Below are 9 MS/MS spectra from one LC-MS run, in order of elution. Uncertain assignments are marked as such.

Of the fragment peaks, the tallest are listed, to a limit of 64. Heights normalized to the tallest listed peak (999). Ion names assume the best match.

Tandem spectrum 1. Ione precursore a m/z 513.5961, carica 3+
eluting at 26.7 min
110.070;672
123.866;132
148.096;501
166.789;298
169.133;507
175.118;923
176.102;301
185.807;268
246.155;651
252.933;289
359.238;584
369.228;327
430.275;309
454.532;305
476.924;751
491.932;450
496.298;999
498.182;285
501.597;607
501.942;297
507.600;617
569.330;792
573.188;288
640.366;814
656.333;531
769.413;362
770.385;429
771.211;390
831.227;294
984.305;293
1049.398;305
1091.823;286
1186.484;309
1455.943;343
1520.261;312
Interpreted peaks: 175.12 y1, 246.16 y2, 359.24 y3, 496.30 y4, 656.33 y5, 770.39 y6, 569.33 b5, 640.37 b6, 769.41 b7, 507.60 precursor-H2O+++, 110.07 imm H
Rank 1: K[Dimethyl]PVTDAENC[Carbamidomethyl]HLAR
Assignment confidence: 85%
Runners-up: -
Precursor mass error: -0.4 ppm | Backbone bonds with an ion: 8 of 12 | Observed mass: 1537.766 Da | Stretches of unproven order: K1-D5

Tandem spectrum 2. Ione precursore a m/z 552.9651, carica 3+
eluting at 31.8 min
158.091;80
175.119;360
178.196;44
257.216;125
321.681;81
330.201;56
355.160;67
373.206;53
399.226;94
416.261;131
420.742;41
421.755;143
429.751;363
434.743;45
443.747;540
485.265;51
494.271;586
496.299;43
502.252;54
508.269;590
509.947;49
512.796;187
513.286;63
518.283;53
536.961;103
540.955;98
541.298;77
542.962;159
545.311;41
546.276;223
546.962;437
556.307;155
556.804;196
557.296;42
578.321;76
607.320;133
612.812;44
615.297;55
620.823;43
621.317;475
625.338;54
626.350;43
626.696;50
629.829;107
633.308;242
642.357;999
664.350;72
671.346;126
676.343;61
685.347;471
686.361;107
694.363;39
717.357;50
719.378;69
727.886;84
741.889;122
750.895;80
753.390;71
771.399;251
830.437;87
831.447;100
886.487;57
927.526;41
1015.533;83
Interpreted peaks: -
Rank 1: not identified
Observed mass: 1655.873 Da

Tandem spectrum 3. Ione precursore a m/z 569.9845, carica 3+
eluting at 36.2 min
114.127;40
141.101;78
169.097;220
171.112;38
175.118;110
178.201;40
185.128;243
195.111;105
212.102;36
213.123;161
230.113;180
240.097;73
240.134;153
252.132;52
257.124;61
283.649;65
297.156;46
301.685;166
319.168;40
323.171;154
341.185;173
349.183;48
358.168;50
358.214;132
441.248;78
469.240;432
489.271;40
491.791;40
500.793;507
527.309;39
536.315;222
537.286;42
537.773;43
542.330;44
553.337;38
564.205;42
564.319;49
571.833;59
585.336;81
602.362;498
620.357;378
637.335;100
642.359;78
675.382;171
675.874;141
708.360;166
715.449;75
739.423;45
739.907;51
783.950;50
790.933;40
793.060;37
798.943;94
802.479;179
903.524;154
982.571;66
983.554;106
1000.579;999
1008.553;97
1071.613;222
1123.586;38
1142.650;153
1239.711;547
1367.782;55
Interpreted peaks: -
Rank 1: no peptide assigned
Observed mass: 1706.932 Da

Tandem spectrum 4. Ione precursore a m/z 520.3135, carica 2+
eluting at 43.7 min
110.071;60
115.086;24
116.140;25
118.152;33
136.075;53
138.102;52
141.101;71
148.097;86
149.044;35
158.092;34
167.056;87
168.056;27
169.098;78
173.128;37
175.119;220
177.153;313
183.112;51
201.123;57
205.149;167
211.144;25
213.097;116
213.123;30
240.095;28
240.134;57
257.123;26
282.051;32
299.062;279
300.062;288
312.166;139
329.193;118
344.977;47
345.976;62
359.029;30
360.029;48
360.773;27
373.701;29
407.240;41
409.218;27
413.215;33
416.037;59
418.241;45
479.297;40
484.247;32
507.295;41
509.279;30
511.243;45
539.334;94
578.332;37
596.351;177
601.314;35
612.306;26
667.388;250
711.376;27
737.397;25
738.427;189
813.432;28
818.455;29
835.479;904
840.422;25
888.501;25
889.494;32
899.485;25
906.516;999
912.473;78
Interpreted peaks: 175.12 y1, 329.19 y3, 539.33 y5, 596.35 y6, 667.39 y7, 738.43 y8, 835.48 y9, 418.24 y9++, 906.52 y10, 205.15 b2, 158.09 y1-NH3, 312.17 y3-NH3, 818.46 y9-NH3, 889.49 y10-NH3, 177.15 a2, 141.10 int AP-CO, 169.10 int AP, 211.14 int PL, 240.13 int APA, 507.30 int PAAGPL
Rank 1: [Dimethyl:2H(4)]-TAPAAGPLPGR
Assignment confidence: 90%
Runners-up: -
Precursor mass error: +0.1 ppm | Backbone bonds with an ion: 8 of 10 | Observed mass: 1038.612 Da | Stretches of unproven order: P7-L8, P9-G10

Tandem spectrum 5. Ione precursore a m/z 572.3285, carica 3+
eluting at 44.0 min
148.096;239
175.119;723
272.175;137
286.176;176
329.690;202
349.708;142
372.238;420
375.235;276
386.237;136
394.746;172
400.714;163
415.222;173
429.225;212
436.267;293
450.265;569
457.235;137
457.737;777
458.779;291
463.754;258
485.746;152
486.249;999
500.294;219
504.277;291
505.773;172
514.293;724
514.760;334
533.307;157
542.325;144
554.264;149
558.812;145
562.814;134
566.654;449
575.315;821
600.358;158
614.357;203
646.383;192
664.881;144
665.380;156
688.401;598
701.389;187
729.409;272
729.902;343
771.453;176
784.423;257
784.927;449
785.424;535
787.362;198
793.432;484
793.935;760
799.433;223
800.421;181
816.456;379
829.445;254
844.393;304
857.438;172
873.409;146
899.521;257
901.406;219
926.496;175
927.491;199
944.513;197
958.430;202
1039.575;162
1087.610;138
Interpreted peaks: 175.12 y1, 375.24 y3, 504.28 y4, 575.32 y5, 688.40 y6, 816.46 y7, 944.51 y8, 286.18 b2, 329.69 b5++, 771.45 b6, 386.24 b6++, 899.52 b7, 450.27 b7++, 514.29 b8++, 799.43 y7-NH3, 926.50 y8-H2O, 927.49 y8-NH3, 463.75 y8-H2O++, 566.65 precursor-NH3+++, 415.22 int EK[Dimethyl]E
Rank 1: K[Dimethyl]EK[Dimethyl]ESLQQLAEVTR
Assignment confidence: 75%
Runners-up: [Dimethyl]-KEK[Dimethyl]ESLQQLAEVTR (5%)
Observed mass: 1713.964 Da

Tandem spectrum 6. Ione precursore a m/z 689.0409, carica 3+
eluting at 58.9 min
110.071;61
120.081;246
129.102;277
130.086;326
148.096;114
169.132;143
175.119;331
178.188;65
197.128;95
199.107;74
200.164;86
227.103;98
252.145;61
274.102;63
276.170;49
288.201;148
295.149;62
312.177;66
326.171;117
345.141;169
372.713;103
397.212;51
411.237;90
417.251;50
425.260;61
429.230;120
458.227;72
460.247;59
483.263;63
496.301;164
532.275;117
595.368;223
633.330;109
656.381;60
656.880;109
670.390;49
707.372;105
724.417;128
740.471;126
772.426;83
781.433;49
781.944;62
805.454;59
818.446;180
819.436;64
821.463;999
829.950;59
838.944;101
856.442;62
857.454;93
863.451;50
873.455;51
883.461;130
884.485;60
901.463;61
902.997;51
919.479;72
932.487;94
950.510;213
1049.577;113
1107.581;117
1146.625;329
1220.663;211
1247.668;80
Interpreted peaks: 175.12 y1, 312.18 y2, 425.26 y3, 496.30 y4, 595.37 y5, 724.42 y6, 821.46 y7, 411.24 y7++, 950.51 y8, 1049.58 y9, 1146.63 y10, 1247.67 y11, 417.25 b3, 532.28 b4, 633.33 b5, 818.45 b7, 919.48 b8, 460.25 b8++, 295.15 y2-NH3, 707.37 y6-NH3, 932.49 y8-H2O, 901.46 b8-H2O, 169.13 int PV-CO, 197.13 int PV, 199.11 int TP, 227.10 int EP, 274.10 int DTG, 326.17 int PVE, 397.21 int PEVA, 110.07 imm H, 120.08 imm F
Rank 1: AFK[Butyryl]DTGKTPVEPEVAIHR
Assignment confidence: 70%
Runners-up: AFKDTGK[Butyryl]TPVEPEVAIHR (15%)
Observed mass: 2064.101 Da

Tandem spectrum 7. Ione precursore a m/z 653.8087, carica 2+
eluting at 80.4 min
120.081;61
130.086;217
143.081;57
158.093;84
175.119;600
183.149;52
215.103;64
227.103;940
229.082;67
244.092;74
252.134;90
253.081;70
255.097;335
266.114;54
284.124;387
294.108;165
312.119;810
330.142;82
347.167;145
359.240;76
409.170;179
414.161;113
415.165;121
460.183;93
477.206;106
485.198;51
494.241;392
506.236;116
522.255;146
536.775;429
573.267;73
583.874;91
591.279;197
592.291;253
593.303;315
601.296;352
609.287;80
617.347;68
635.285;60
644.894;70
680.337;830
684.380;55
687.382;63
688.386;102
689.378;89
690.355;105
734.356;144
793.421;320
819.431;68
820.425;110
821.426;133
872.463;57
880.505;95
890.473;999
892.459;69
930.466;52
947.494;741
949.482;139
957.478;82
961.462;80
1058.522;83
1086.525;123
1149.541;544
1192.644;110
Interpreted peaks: 175.12 y1, 506.24 y4, 635.29 y5, 734.36 y6, 961.46 y8, 1149.54 y10, 215.10 b2, 460.18 b4, 573.27 b5, 158.09 y1-NH3, 130.09 a1
Rank 1: [Dimethyl]-EGMNIVEAMER
Assignment confidence: 90%
Runners-up: -
Precursor mass error: -2.2 ppm | Backbone bonds with an ion: 8 of 10 | Observed mass: 1305.603 Da | Stretches of unproven order: A8-E10

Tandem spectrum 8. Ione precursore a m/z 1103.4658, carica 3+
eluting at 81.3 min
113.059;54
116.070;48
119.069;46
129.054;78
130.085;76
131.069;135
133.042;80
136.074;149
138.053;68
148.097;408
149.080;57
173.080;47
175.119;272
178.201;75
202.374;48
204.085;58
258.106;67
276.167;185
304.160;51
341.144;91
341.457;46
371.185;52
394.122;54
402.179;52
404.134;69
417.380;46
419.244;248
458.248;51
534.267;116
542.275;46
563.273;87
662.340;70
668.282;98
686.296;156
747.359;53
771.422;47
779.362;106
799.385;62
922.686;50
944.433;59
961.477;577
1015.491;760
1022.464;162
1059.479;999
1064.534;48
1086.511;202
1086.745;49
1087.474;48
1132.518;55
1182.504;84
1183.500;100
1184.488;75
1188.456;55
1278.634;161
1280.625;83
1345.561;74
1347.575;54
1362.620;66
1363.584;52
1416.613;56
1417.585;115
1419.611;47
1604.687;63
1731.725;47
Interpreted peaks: 175.12 y1, 276.17 y2, 779.36 y6, 1022.46 y8, 1182.50 y9, 1345.56 y10, 1416.61 y11, 563.27 b5, 662.34 b6, 133.04 imm C(cam), 136.07 imm Y, 1183.50 y9 13C
Rank 1: [Dimethyl:2H(4)]-VAAC[Carbamidomethyl]EVHSTC[Carbamidomethyl]GDC[Carbamidomethyl]VGAADAYC[Carbamidomethyl]GWC[Carbamidomethyl]TLETR
Assignment confidence: 40%
Runners-up: -
Observed mass: 3307.376 Da

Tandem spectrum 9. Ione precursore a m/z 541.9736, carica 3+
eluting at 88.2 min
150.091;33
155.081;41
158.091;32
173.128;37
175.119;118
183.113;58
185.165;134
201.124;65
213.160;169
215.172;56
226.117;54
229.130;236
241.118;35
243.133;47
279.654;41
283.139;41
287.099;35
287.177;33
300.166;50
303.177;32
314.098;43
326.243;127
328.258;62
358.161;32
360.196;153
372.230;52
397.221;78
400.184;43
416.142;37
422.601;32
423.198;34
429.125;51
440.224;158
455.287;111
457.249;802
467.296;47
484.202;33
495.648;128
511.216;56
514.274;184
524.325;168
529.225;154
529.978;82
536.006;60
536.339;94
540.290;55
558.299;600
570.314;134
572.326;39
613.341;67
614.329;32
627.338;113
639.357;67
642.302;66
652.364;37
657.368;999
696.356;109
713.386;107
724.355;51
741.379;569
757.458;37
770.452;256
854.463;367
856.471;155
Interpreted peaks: -
Rank 1: not identified
Observed mass: 1622.899 Da

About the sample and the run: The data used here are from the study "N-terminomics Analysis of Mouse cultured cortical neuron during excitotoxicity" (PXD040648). Source species: Mus musculus. The protein sample was treated with trypsin for digestion. Acquisition details: instrument LTQ Orbitrap, fragmentation HCD.